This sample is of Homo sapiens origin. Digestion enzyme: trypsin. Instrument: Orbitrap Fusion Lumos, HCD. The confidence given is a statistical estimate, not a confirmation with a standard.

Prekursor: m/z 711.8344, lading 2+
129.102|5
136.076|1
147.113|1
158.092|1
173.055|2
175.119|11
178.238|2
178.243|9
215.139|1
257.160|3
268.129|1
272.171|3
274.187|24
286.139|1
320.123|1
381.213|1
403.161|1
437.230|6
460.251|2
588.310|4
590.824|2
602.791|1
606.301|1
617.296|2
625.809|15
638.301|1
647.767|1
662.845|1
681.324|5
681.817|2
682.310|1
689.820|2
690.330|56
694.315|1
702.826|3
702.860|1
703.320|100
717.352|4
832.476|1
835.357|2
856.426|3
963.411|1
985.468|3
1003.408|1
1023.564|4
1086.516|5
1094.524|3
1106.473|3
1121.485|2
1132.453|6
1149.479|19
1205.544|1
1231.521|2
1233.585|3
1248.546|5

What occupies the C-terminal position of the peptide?
R (arginine).

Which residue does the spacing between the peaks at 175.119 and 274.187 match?
For a gap of 99.068, the match is valine (V), with residue mass 99.068.

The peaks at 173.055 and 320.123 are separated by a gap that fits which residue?
A gap of 147.068 fits phenylalanine (F), residue mass 147.068.

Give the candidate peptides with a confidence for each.
[+43.0058]-EFTEREQGEVR (very likely)

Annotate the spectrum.
703.32: precursor-NH3++, 274.19: y2, 1149.48: b9, 625.81: y10++, 175.12: y1, 437.23: y7++, 1132.45: b9-NH3, 1248.55: b10, 1086.52: y9-NH3, 717.35: y6, 588.31: y5, 702.83: precursor-H2O++, 985.47: y8-NH3, 856.43: y7-NH3, 257.16: y2-NH3, 1233.59: y10-NH3, 617.30: y10-NH3++, 173.06: b1, 835.36: b6, 1121.49: a9, 1231.52: b10-NH3, 460.25: y4, 320.12: b2, 1003.41: b8-NH3, 158.09: y1-NH3, 403.16: b3-H2O, 286.14: int(GEV), 963.41: b7, 268.13: int(GEV-H2O)

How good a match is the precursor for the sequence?
Using the theoretical m/z of 711.8340, one obtains an error of +0.5 ppm.

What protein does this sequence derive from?
Ubiquitin carboxyl-terminal hydrolase isozyme L1 (UCHL1, P09936), residues 203 to 213.

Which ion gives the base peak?
Peak at m/z 703.320, assigned precursor-NH3++: the whole peptide after loss of ammonia.